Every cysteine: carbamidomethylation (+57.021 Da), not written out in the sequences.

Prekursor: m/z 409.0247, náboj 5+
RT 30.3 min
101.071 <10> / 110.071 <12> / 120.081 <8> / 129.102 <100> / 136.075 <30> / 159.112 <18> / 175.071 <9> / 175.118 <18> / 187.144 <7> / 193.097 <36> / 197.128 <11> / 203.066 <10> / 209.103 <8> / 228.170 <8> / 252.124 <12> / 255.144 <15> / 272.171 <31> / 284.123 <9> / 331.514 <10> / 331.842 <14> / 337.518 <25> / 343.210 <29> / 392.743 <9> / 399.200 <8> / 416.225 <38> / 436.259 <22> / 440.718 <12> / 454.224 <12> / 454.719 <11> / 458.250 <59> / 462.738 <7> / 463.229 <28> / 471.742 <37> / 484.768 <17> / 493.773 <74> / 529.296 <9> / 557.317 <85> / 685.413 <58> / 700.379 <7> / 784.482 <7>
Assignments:
101.071 Q immonium
110.071 H immonium
136.075 Y immonium
175.071 int(DS-CO)
175.118 y1+
193.097 a2+
203.066 int(DS)
228.170 int(VK)
255.144 y2-NH3+
272.171 y2+
343.210 y5++
392.743 y6++
399.200 b7-NH3++
436.259 y7++
458.250 y3+
462.738 b8-H2O++
463.229 b8-NH3++
471.742 b8++
484.768 y8-H2O++
493.773 y8++
557.317 y4+
685.413 y5+
700.379 b6+
784.482 y6+
First choice: GYKHTLNQIDSVKVWPR
Confidence in the match: 99%
Modifications: none | Chemical formula: C93H145N27O25 | Theoretical neutral mass: 2040.0905 Da | Precursor mass error: -1.7 ppm | Share of listed intensity explained: 68% | Protein match: Alpha-2-HS-glycoprotein (AHSG, P12763) | Position in protein: 55-71 | Protein's organism: Bos taurus | Measured neutral mass: 2040.087 Da

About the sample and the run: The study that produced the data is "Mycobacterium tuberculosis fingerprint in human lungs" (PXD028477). Species listed for the study: Homo sapiens and Mycobacterium tuberculosis H37Rv. Sample details: material: exhaled breath condensate; extract: total protein, trypsin digest. The protease here was trypsin. Spectra were acquired on Q Exactive HF-X.